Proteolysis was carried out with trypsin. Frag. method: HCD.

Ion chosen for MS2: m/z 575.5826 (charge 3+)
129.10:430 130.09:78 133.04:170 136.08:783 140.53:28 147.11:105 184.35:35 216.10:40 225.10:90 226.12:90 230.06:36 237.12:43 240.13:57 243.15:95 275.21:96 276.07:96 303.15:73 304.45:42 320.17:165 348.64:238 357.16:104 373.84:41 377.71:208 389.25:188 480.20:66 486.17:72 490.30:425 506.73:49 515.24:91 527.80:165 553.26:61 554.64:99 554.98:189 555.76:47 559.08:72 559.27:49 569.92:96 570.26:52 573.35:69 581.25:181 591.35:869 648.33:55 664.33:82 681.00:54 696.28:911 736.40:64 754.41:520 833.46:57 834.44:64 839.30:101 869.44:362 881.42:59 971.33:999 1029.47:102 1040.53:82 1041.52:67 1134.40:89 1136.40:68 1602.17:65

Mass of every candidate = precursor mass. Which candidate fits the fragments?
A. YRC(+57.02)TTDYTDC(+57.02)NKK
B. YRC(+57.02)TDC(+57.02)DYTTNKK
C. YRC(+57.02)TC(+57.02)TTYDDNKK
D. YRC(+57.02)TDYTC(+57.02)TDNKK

YRC(+57.02)TDC(+57.02)DYTTNKK (B). Per candidate, the matched b and y ions number 6 for A, 18 for B, 6 for C and 10 for D.

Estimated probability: 99%
Assignments: 971.33 is b7 | 696.28 is b5 | 591.35 is y5 | 136.08 is Imm-Y | 754.41 is y6 | 129.10 is y1-H2O | 490.30 is y4 | 869.44 is y7 | 348.64 is b5 2+ | 377.71 is y6 2+ | 389.25 is y3 | 581.25 is b4 | 133.04 is Imm-C(cam) | 320.17 is b2 | 147.11 is y1 | 1029.47 is y8 | 276.07 is internal DC(+57.02) | 275.21 is y2 | 243.15 is internal NK | 515.24 is y8 2+ | 1134.40 is b8 | 130.09 is y1-NH3 | 303.15 is b2-NH3 | 486.17 is b7 2+ | 480.20 is b3 | 736.40 is y6-H2O | 553.26 is a4 | 506.73 is y8-NH3 2+ | 216.10 is internal TN